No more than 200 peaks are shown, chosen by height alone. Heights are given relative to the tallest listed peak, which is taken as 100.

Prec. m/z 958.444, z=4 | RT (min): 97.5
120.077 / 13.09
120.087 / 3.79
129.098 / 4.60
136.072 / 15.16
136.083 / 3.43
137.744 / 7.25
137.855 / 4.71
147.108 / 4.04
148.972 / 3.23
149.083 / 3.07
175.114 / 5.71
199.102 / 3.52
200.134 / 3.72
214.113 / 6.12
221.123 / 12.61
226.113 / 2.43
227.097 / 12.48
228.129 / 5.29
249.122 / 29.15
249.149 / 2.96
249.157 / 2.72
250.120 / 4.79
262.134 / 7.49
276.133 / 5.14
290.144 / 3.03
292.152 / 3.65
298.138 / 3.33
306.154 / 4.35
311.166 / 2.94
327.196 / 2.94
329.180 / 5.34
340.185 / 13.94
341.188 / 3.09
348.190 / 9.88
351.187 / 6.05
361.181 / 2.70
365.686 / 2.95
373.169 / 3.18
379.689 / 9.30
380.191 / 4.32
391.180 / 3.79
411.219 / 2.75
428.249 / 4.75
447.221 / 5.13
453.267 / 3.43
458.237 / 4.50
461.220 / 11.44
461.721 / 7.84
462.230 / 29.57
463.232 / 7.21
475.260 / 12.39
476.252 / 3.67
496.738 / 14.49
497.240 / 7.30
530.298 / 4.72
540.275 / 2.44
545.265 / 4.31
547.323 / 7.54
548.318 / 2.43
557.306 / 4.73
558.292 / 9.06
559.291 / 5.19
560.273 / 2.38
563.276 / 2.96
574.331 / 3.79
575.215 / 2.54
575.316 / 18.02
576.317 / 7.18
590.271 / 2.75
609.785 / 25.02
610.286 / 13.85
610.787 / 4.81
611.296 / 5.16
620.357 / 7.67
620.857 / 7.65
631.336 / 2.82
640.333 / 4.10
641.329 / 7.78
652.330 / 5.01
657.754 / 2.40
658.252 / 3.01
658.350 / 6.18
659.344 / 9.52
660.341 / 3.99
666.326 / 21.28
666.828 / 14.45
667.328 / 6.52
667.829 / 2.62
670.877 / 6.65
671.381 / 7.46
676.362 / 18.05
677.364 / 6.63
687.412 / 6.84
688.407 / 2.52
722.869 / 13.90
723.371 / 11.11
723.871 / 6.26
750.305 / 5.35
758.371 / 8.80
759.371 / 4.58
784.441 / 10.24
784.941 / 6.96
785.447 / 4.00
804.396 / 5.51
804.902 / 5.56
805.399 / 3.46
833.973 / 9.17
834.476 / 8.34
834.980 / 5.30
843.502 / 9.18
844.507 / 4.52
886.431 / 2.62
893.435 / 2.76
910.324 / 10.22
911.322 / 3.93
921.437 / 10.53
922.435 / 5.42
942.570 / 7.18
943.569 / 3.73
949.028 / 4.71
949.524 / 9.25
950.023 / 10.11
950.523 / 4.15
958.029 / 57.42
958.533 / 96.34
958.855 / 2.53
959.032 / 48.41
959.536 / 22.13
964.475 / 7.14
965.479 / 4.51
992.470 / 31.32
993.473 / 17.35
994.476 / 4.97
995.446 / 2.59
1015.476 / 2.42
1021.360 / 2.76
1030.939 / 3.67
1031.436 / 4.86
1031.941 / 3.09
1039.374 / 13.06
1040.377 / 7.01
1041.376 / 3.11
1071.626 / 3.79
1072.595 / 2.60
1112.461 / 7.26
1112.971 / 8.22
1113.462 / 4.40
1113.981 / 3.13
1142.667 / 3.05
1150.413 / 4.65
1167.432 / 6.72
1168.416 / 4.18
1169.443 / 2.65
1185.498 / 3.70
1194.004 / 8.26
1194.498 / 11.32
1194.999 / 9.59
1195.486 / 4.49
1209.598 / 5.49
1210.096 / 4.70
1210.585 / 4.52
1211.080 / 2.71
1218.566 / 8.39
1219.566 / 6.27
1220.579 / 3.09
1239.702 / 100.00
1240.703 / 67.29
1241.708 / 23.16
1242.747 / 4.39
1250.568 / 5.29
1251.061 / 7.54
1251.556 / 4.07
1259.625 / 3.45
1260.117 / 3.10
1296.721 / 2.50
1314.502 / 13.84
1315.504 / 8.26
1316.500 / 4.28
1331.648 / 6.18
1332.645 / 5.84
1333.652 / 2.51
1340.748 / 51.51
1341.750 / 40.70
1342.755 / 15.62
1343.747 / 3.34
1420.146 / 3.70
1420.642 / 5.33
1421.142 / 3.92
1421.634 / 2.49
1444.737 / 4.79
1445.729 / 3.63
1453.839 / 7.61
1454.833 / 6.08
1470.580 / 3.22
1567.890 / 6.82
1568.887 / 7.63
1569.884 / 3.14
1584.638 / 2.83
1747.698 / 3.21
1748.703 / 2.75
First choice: RH(cam)PYFYAPELLYYANKYNGVFQEC(cam)C(cam)QAEDK
ID confidence: tentative
Alternatives: (cam)-RHPYFYAPELLYYANKYNGVFQEC(cam)C(cam)QAEDK (doubtful)
Same sequence; the site is what is uncertain.
Precursor neutral mass: 3829.747 Da
Peak labels for the first candidate: y3 = 391.180, y5 = 590.271, y6 = 750.305, y7 = 910.324, y8 = 1039.374, y9 = 1167.432, y10 = 1314.502, y10^2+ = 657.754, y12 = 1470.580, y13 = 1584.638, y14 = 1747.698, y17^2+ = 1030.939, y18^2+ = 1112.461, y19^2+ = 1194.004, y23^2+ = 1420.146, b2 = 351.187, b4^2+ = 306.154, b5 = 758.371, b5^2+ = 379.689, b6 = 921.437, b6^2+ = 461.220, b7 = 992.470, b7^2+ = 496.738, b8^2+ = 545.265, b9 = 1218.566, b9^2+ = 609.785, b10 = 1331.648, b10^2+ = 666.326, b11 = 1444.737, b11^2+ = 722.869, b12^2+ = 804.396, y3-18 = 373.169, y8-18 = 1021.360, y9-17 = 1150.413, y9-18^2+ = 575.215, y19-17^2+ = 1185.498, a6 = 893.435, a7 = 964.475, internal APE = 298.138, internal PEL = 340.185, internal APEL = 411.219, internal PELL = 453.267, internal PEL M+1 = 341.188, b5^2+ M+1 = 380.191, b6^2+ M+1 = 461.721, b7^2+ M+1 = 497.240, b9^2+ M+1 = 610.286, b9^2+ M+2 = 610.787, y10^2+ M+1 = 658.252, b10^2+ M+1 = 666.828, b10^2+ M+2 = 667.328, b10^2+ M+3 = 667.829, b11^2+ M+1 = 723.371, b11^2+ M+2 = 723.871, b5 M+1 = 759.371, b12^2+ M+1 = 804.902, b12^2+ M+2 = 805.399, y7 M+1 = 911.322, b6 M+1 = 922.435, a7 M+1 = 965.479, b7 M+1 = 993.473, b7 M+2 = 994.476, y17^2+ M+1 = 1031.436, y17^2+ M+2 = 1031.941, y8 M+1 = 1040.377, y8 M+2 = 1041.376, y18^2+ M+1 = 1112.971, y19^2+ M+1 = 1194.498, y19^2+ M+2 = 1194.999, b9 M+1 = 1219.566, b9 M+2 = 1220.579, y10 M+1 = 1315.504, y10 M+2 = 1316.500, b10 M+1 = 1332.645, b10 M+2 = 1333.652, y23^2+ M+1 = 1420.642, y23^2+ M+2 = 1421.142, y23^2+ M+3 = 1421.634, b11 M+1 = 1445.729, y14 M+1 = 1748.703

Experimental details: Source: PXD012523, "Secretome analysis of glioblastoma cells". Sample: Homo sapiens. Sample details: strain: LN308 glioblastoma cell line; material: conditioned medium (secretome); medium: serum-free DMEM; extract: ethanol-precipitated proteins, tryptic digest. Digestion of the proteins employed trypsin. MS2 spectra: HCD, acquired on Q Exactive.